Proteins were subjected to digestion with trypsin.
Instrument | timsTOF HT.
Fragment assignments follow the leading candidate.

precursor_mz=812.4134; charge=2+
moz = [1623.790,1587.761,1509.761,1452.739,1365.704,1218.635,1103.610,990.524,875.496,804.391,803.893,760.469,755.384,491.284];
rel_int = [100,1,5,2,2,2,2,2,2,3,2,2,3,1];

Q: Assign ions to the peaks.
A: y(5) = 491.284, y(7) +RI = 760.469, y(8) +D = 875.496, y(9) +D = 990.524, y(10) +I = 1103.610, y(11) +D = 1218.635, y(12) +F = 1365.704, y(13) +S = 1452.739, y(14) +G = 1509.761, y(14)++ = 755.384, precursor-NH3++ = 803.893, precursor-NH3++ isotope = 804.391

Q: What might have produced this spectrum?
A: NGSFDIDDRISLGSK - probable, 90%

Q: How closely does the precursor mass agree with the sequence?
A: The error is +13.7 ppm relative to the theoretical m/z of 812.4023.